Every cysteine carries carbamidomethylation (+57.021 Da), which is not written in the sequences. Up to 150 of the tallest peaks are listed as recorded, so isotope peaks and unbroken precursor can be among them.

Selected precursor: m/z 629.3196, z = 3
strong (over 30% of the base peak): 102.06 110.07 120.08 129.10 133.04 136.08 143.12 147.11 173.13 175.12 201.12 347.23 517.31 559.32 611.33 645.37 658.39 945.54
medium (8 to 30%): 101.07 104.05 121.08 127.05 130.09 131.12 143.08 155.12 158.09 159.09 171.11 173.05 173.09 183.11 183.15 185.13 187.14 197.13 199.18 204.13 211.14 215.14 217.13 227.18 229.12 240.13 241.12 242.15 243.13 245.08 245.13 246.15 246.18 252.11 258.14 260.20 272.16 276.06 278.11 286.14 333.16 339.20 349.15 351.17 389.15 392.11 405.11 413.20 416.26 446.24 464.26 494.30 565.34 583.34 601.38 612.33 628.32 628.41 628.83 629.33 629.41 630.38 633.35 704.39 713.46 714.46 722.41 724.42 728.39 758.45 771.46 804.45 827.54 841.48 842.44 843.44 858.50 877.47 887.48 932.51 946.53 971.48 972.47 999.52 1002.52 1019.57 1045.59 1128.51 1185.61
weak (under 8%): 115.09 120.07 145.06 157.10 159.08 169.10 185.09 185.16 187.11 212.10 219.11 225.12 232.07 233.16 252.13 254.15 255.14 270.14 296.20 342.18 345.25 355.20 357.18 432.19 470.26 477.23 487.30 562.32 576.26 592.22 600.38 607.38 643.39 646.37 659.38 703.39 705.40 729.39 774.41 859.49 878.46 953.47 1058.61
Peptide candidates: {"HNVLFICDEIQTGIAR": 0.90}
Molecular formula: C82H132N24O25S; Precursor mass error: -7.8 ppm; Intensity explained: 29%; Cleavages seen: 13 of 15; From protein: Ornithine aminotransferase (ota, U9W8E1); Residues: 258-273; Protein's organism: Neurospora crassa; Observed mass: 1884.937 Da; Residues whose order the peaks leave open: H1-N2, G13-I14
Matched peaks: 120.08 imm. F, 175.12 y1, 645.37 y6, 611.33 b5, 102.06 imm. E, 517.31 y5, 110.07 imm. H, 133.04 imm. C(cam), 416.26 y4, 464.26 b4, 252.11 b2, 351.17 b3, 724.42 b6, 389.15 int ICD, 758.45 y7, 101.07 imm. Q, 612.33 b5 iso1, 1002.52 y9, 405.11 int CDE, 333.16 b3-H2O, 242.15 int GIA, 246.15 y2, 158.09 y1-NH3, 887.48 y8, 121.08 imm. F iso1, 583.34 a5, 1128.51 b9, 646.37 y6 iso1

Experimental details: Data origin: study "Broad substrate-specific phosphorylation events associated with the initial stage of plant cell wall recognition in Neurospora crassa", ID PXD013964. Source species: Neurospora crassa. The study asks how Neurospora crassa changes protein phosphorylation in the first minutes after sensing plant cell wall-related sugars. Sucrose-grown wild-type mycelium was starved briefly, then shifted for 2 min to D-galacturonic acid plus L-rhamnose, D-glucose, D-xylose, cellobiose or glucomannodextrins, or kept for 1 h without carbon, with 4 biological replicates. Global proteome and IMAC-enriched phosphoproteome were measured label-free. Conditions of this sample: strain: FGSC 2489; genotype: wild type; medium: Vogel's salts, pre-grown on 2% sucrose; treatment: glucomannodextrins; dose: 2 mM; time: 2 minute. Digest: trypsin. MS instrument: Q Exactive.